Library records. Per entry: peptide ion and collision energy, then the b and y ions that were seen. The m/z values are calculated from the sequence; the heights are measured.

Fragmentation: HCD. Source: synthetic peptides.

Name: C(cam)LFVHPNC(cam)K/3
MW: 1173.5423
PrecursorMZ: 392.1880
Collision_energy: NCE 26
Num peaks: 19
147.113 42 y1
259.623 248 y4²⁺
274.122 118 b2
307.143 123 y2
328.153 505 y5²⁺
329.163 19 b5²⁺
377.687 153 y6²⁺
377.689 153 b6²⁺
421.186 324 y3
421.190 324 b3
451.221 468 y7²⁺
507.763 205 y8²⁺
518.239 999 y4
520.259 33 b4
655.298 214 y5
657.318 18 b5
754.366 69 y6
754.370 69 b6
901.435 20 y7

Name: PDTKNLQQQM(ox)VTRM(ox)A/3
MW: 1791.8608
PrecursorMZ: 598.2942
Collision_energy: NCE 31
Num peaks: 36
213.087 495 b2
237.090 128 y2
278.640 7 b5²⁺
297.157 22 y5²⁺
314.135 189 b3
335.182 68 b6²⁺
370.675 85 y6²⁺
393.191 287 y3
399.211 211 b7²⁺
434.704 112 y7²⁺
442.230 143 b4
463.241 338 b8²⁺
494.239 730 y4
498.734 120 y8²⁺
527.270 293 b9²⁺
556.273 185 b5
562.763 69 y9²⁺
593.308 999 y5
600.788 197 b10²⁺
619.305 35 y10²⁺
650.322 58 b11²⁺
669.357 207 b6
700.846 17 b12²⁺
740.343 570 y6
778.896 47 b13²⁺
790.898 281 y13²⁺
797.415 261 b7
848.411 366 y14²⁺
868.402 311 y7
925.474 120 b8
996.460 170 y8
1053.532 24 b9
1124.519 20 y9
1200.568 8 b10
1237.603 14 y10
1351.646 14 y11

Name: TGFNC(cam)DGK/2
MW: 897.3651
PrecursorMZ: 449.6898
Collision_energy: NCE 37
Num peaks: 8
147.113 550 y1
159.076 760 b2
204.134 999 y2
319.161 507 y3
479.192 978 y4
593.235 960 y5
740.303 164 y6
797.325 398 y7

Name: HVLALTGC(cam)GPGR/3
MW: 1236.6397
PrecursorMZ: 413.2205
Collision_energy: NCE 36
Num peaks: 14
165.100 121 y3²⁺
175.119 262 y1
232.140 139 y2
237.135 516 b2
273.626 46 y5²⁺
329.193 331 y3
350.219 322 b3
386.215 845 y4
421.256 999 b4
455.234 33 b9²⁺
534.340 186 b5
546.245 306 y5
603.267 506 y6
704.314 127 y7

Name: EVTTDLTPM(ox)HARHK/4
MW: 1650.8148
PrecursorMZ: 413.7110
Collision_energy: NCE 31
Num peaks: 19
147.113 173 y1
229.118 128 b2
284.172 62 y2
298.157 68 y7³⁺
324.688 145 y5²⁺
330.166 90 b3
398.206 99 y6²⁺
407.877 20 y10³⁺
431.214 51 b4
440.273 22 y3
446.732 999 y7²⁺
497.256 283 y8²⁺
511.310 136 y4
546.241 98 b5
553.798 88 y9²⁺
611.311 109 y10²⁺
648.369 309 y5
659.325 23 b6
892.457 45 y7

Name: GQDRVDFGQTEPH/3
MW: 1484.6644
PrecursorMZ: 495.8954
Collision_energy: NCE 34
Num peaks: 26
156.077 305 y1
186.087 131 b2
229.111 6 b4²⁺
242.114 21 y4²⁺
253.130 999 y2
301.114 7 b3
306.143 8 y5²⁺
336.159 17 b6²⁺
382.172 40 y3
408.188 3 y7²⁺
409.693 12 b7²⁺
438.204 23 b8²⁺
457.215 69 b4
483.220 139 y4
502.233 3 b9²⁺
515.235 2 y9²⁺
556.284 27 b5
611.278 23 y5
650.799 40 y11²⁺
668.300 71 y6
671.311 323 b6
815.368 11 y7
818.379 65 b7
875.401 73 b8
930.395 3 y8
1003.459 17 b9

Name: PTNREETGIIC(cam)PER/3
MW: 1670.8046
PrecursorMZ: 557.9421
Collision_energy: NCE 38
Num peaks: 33
175.119 489 y1
199.108 104 b2
201.111 45 y3²⁺
235.130 13 b4²⁺
281.126 56 y4²⁺
299.651 45 b5²⁺
304.162 50 y2
313.151 13 b3
337.668 26 y5²⁺
364.172 106 b6²⁺
401.214 834 y3
414.696 51 b7²⁺
443.207 150 b8²⁺
469.252 53 b4
473.245 27 y8²⁺
499.749 20 b9²⁺
561.245 999 y4
598.294 58 b5
602.287 42 y10²⁺
674.329 989 y5
680.338 25 y11²⁺
727.337 159 b6
737.359 190 y12²⁺
787.413 119 y6
787.883 627 y13²⁺
828.385 32 b7
844.435 218 y7
885.406 865 b8
945.482 88 y8
998.490 310 b9
1074.525 32 y9
1111.574 47 b10
1203.567 29 y10

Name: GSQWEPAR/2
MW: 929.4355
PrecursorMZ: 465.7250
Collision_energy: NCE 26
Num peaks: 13
145.061 68 b2
175.119 62 y1
246.156 18 y2
273.119 78 b3
329.669 11 y5²⁺
343.209 675 y3
393.698 62 y6²⁺
437.214 13 y7²⁺
459.199 54 b4
472.251 449 y4
588.241 28 b5
658.331 999 y5
786.389 91 y6

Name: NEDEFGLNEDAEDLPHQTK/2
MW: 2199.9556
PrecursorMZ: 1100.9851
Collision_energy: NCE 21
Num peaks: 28
248.160 102 y2
376.219 87 y3
488.162 145 b4
513.278 71 y4
610.331 999 y5
635.231 109 b5
723.415 318 y6
783.873 93 y14²⁺
805.336 144 b7
838.442 122 y7
857.408 262 y15²⁺
921.929 317 y16²⁺
967.484 80 y8
977.409 77 b17²⁺
979.442 280 y17²⁺
1027.932 212 b18²⁺
1038.521 305 y9
1048.422 90 b9
1153.548 184 y10
1163.449 167 b10
1282.591 102 y11
1363.528 78 b12
1396.634 294 y12
1478.555 267 b13
1509.718 110 y13
1566.740 348 y14
1591.639 352 b14
1713.808 166 y15